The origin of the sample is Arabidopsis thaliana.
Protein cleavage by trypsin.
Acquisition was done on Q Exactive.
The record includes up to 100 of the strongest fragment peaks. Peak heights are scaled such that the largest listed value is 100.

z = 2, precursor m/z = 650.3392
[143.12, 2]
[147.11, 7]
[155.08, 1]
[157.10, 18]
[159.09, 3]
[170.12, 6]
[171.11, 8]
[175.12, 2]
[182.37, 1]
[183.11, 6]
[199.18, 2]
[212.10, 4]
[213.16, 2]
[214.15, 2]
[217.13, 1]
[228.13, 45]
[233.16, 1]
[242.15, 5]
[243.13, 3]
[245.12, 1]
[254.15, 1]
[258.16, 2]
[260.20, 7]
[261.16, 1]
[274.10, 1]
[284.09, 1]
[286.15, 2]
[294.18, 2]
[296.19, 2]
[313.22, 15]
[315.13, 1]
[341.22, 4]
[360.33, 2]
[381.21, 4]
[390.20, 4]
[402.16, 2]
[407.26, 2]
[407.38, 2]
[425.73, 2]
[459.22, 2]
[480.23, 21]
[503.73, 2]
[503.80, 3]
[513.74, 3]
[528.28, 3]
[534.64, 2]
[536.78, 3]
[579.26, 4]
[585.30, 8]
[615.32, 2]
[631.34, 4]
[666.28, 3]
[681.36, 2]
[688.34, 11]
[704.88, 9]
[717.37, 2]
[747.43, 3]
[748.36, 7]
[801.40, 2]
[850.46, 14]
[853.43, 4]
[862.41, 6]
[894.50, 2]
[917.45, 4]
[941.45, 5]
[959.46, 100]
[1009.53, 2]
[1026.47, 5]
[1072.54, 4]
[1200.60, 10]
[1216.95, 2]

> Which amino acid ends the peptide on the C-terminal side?
K (lysine).

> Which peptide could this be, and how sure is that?
  VGALPNYGFSFK: 99%

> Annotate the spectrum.
147.11 y1, 157.10 b2, 212.10 internal-PN, 228.13 b3, 242.15 internal-GAL, 294.18 y2, 313.22 a4, 341.22 b4, 381.21 y3, 480.23 y8^2+, 528.28 y4, 536.78 y9^2+, 585.30 y5, 666.28 internal-PNYGFS, 748.36 y6, 862.41 y7, 941.45 y8-H2O, 959.46 y8, 1072.54 y9, 1200.60 y11

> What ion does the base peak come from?
That peak, m/z 959.46, is y8: the last 8 residues (PNYGFSFK), charge 1+.

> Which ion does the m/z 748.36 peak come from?
The m/z 748.36 peak is y6, meaning the last 6 residues (YGFSFK), charge 1+.

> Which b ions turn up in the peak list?
b2, b3 and b4.

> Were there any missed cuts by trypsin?
It has none.